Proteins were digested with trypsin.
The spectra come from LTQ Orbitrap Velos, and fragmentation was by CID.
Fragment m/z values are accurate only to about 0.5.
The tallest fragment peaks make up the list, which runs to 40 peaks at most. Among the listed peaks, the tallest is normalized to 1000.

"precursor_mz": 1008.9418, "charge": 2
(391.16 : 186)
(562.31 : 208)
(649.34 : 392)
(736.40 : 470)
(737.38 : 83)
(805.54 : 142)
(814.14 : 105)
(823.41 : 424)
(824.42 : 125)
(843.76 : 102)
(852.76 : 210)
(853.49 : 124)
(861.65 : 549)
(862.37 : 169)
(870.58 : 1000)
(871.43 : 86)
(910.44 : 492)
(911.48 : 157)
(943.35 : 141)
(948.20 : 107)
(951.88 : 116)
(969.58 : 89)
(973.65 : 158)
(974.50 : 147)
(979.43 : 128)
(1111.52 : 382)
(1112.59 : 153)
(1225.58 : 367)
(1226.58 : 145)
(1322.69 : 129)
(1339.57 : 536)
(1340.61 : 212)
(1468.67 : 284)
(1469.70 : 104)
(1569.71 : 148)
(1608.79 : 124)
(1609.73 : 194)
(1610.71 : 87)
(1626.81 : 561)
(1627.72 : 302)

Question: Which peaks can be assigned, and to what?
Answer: 391.16 = b3 | 562.31 = y5 | 649.34 = y6 | 736.40 = y7 | 737.38 = y7 isotope | 814.14 = y16++ | 823.41 = y8 | 824.42 = y8 isotope | 861.65 = y17-H2O++ | 870.58 = y17++ | 910.44 = y9 | 911.48 = y9 isotope | 951.88 = y18++ | 979.43 = y10-H2O | 1111.52 = y11 | 1112.59 = y11 isotope | 1225.58 = y12 | 1226.58 = y12 isotope | 1339.57 = y13 | 1340.61 = y13 isotope | 1468.67 = y14 | 1469.70 = y14 isotope | 1569.71 = y15 | 1608.79 = y16-H2O | 1609.73 = y16-NH3 | 1610.71 = y16-NH3 isotope | 1626.81 = y16 | 1627.72 = y16 isotope

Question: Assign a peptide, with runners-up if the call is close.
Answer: NYLGTENNNSSSSSGTEQK
Conf.: 0.99

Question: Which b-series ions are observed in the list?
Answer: b3.

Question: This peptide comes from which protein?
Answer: P146 adhesin like-protein, p97 paralog (p146, Q5ZZM3, Mesomycoplasma hyopneumoniae), residues 983 to 1001.